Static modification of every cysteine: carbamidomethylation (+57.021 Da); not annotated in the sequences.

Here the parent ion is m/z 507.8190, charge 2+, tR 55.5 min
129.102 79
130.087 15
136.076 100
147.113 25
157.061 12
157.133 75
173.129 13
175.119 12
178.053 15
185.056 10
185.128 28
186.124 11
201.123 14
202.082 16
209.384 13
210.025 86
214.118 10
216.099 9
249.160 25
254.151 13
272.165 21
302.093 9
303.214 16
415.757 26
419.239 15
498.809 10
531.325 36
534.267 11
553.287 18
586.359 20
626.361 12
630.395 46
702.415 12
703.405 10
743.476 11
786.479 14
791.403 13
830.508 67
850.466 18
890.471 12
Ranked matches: {"AISLVIDRK": "near certain"}
Theoretical neutral mass: 1013.6233 Da
Mass error: +0.1 ppm
Explained intensity: 46%
Backbone bonds with an ion: 6 of 8
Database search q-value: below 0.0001
Source protein: Peptide ABC transporter substrate-binding protein (BSQ49_01060, A0A3S6QM83)
Order taken from the database: A1-I2, I6-D7
Peaks accounted for: 147.113 = y_1 | 303.214 = y_2 | 531.325 = y_4 | 630.395 = y_5 | 743.476 = y_6 | 830.508 = y_7 | 415.757 = y_7++ | 185.128 = b_2 | 129.102 = y_1-H2O | 130.087 = y_1-NH3 | 254.151 = b_3-H2O | 157.133 = a_2 | 498.809 = prec-H2O++
Probable co-eluting peptide: SNNVSQVEKDFPR [z=3] - 175.119 = y_1 | 202.082 = b_2 | 419.239 = y_3 | 534.267 = y_4 | 791.403 = y_6 | 890.471 = y_7

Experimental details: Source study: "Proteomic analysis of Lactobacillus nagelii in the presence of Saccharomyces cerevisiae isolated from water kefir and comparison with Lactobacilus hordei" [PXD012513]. Label-free proteomics of water kefir lactic acid bacteria (Lactobacillus nagelii and Lactobacillus hordei) grown alone or in co-culture with Saccharomyces cerevisiae, to predict metabolic exchange between bacteria and yeast. Cultures were grown in water kefir medium for 10 h in triplicate; this dataset holds a single-culture L. hordei run. Sample conditions: organism: Liquorilactobacillus hordei; strain: TMW 1.1822; material: whole culture cells; treatment: none (single culture); time: 10 hour; medium: water kefir medium. Protease used: trypsin. Instrument and fragmentation method: Q Exactive HF, HCD.